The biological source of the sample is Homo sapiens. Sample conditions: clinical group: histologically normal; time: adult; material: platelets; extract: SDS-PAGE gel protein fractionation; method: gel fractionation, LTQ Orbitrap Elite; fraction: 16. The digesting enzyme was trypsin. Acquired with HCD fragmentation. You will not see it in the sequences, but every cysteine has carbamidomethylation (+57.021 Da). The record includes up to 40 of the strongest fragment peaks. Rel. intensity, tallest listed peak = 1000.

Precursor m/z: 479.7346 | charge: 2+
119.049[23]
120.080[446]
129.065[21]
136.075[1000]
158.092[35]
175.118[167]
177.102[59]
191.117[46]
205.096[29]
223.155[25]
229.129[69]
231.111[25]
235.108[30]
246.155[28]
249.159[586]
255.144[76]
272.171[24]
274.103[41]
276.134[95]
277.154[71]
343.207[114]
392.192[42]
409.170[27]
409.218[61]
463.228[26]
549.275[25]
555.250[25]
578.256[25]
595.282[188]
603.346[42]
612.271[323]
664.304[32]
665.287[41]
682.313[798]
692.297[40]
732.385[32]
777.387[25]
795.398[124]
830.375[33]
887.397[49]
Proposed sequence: YLSN(deam)AYAR 0.99
Modifications: deamidation on N4; Elemental formula: C43H63N11O14; Monoisotopic mass: 957.4556 Da; Backbone bonds with an ion: 6 of 7; Protein: Chloride intracellular channel protein 1 (CLIC1, O00299); Protein's organism: Homo sapiens; Precursor neutral mass: 957.455 Da; Stretches of unproven order: N4-A5
Labelled peaks: 136.075 immonium Y, 158.092 y1-NH3, 175.118 y1, 229.129 y2-NH3, 235.108 internal AY, 246.155 y2, 249.159 a2, 274.103 internal SN(deam)A, 277.154 b2, 392.192 y3-NH3, 409.218 y3, 463.228 y4-NH3, 578.256 y5-NH3, 595.282 y5, 664.304 y6-H2O, 665.287 y6-NH3, 682.313 y6, 777.387 y7-H2O, 795.398 y7